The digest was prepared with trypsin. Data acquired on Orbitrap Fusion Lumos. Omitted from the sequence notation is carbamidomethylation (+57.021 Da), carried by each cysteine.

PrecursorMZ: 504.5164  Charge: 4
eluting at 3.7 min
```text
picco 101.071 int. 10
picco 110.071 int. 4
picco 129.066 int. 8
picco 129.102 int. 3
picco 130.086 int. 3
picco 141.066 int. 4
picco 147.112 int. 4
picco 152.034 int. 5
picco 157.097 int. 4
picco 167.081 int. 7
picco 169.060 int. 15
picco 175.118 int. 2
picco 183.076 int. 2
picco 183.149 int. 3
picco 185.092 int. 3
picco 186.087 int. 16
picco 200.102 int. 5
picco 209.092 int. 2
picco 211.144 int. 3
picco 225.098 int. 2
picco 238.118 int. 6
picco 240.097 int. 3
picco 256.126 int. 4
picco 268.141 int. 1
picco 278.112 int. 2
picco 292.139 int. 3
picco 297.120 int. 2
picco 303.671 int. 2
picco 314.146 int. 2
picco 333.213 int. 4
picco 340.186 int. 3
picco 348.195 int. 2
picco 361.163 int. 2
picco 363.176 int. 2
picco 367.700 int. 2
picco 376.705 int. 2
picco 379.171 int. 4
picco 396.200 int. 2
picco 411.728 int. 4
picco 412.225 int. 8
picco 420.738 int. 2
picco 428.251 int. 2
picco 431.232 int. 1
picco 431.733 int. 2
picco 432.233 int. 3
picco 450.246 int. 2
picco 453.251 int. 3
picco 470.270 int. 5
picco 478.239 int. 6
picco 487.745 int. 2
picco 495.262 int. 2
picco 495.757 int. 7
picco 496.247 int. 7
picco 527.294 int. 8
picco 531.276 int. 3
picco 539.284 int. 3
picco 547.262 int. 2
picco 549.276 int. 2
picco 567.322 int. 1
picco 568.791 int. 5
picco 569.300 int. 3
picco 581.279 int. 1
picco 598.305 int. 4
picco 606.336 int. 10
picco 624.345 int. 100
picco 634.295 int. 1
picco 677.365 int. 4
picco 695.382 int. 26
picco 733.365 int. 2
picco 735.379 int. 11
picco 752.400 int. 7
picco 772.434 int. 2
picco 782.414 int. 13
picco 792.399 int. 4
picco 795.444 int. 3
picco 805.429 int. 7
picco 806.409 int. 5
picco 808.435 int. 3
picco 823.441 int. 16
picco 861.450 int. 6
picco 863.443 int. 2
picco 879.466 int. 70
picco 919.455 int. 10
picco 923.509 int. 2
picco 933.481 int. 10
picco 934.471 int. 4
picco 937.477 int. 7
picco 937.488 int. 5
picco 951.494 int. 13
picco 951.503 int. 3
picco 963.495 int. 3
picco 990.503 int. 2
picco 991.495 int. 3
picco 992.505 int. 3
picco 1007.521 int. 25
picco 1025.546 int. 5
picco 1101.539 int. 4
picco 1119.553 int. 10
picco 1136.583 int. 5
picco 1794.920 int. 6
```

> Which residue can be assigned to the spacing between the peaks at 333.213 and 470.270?
The difference is 137.057, which corresponds to histidine (H), residue mass 137.059.

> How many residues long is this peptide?
Peptide length = 19 residues.

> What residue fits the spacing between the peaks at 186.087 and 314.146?
Here the gap is 128.059, a match for glutamine (Q) with its residue mass of 128.059.

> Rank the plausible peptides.
GQQQRPLEAQPSAPGHSVK
Reliability: firm

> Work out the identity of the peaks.
y1 (147.112) | y3 (333.213) | y4 (470.270) | y5 (527.294) | y6 (624.345) | y7 (695.382) | y7 2+ (348.195) | y8 (782.414) | y9 (879.466) | y10 (1007.521) | b2 (186.087) | b3 (314.146) | b5 (598.305) | b7 (808.435) | b8 (937.488) | b10 (1136.583) | b10 2+ (568.791) | y1-H2O (129.102) | y1-NH3 (130.086) | y6-H2O (606.336) | y6-H2O 2+ (303.671) | y7-H2O (677.365) | y9-H2O (861.450) | y9-H2O 2+ (431.232) | y10-H2O 2+ (495.262) | y11-NH3 2+ (531.276) | b2-NH3 (169.060) | b3-NH3 (297.120) | b5-NH3 (581.279) | b9-H2O (990.503) | b9-NH3 (991.495) | b9-H2O 2+ (495.757) | b9-NH3 2+ (496.247) | b10-NH3 (1119.553) | int PS-CO (157.097) | int PS-H2O (167.081) | int PL-CO (183.149) | int PS (185.092) | int AQ (200.102) | int PL (211.144) | int HS (225.098) | int PSA-H2O (238.118) | int PSA (256.126) | int PGH (292.139) | int PLE (340.186) | int APGH (363.176) | int PGHS (379.171) | int PGHSV (478.239) | int PLEAQ (539.284) | int PSAPGH (547.262) | imm Q (101.071) | imm H (110.071) | b9-NH3 isotope (992.505)

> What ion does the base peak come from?
The annotation at m/z 624.345 is y6, which stands for the last 6 residues (PGHSVK), charge 1+.